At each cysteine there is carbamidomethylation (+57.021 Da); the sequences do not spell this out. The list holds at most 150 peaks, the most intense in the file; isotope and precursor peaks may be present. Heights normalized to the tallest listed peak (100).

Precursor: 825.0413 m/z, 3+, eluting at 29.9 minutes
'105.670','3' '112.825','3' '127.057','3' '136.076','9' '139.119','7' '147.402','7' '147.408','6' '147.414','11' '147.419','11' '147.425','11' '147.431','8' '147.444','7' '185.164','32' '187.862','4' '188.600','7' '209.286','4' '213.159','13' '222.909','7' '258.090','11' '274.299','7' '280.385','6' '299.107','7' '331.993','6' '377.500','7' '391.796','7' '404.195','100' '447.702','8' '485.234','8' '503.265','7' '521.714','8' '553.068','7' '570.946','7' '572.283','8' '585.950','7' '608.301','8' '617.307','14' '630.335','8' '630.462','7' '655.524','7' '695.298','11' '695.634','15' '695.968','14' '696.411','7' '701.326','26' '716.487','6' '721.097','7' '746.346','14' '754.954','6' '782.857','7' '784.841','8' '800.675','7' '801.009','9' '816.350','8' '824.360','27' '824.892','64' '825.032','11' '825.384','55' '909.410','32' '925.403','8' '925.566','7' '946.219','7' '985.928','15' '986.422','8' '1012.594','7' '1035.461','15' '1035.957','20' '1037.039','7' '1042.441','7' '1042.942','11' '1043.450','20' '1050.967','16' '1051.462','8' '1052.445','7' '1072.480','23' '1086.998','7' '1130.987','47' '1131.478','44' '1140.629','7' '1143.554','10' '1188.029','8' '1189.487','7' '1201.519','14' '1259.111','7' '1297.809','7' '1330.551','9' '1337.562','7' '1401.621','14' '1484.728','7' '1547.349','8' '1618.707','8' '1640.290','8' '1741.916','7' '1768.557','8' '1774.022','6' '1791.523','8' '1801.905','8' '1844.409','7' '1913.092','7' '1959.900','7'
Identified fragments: y3 (404.20), y4 (503.27), y5 (617.31), y6 (746.35), y7 (909.41), y8 (1072.48), y9 (1201.52), y10 (1330.55), y18^2+ (1050.97), y19^2+ (1130.99), b2 (213.16), b5 (630.34), b11 (1143.55), b11^2+ (572.28), b13 (1401.62), b13^2+ (701.33), b14^2+ (782.86), b17^2+ (985.93), b18^2+ (1035.46), y18-NH3^2+ (1042.44), a2 (185.16), internal-PC (258.09), immonium Y (136.08), b17^2+ 13C (986.42), b18^2+ 13C (1035.96), y18-NH3^2+ 13C (1042.94), y18-NH3^2+ 13C2 (1043.45), y18^2+ 13C (1051.46)
Candidate: VLCTRPSGNSAEEYYENVPCK (confidence 99%)
Modifications: only the fixed ones
Elemental formula: C104H161N29O37S2
Calculated monoisotopic mass: 2472.1050 Da
Mass error: -1.2 ppm
Matched intensity: 43%
Backbone bonds with an ion: 11 of 20
Neutral mass: 2472.102 Da
Order taken from the database: V1-L2, T4-R5, P6-A11, P19-K21

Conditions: Sample conditions: run type: standard. Fragmentation = HCD. Sample: chemically synthesised peptides.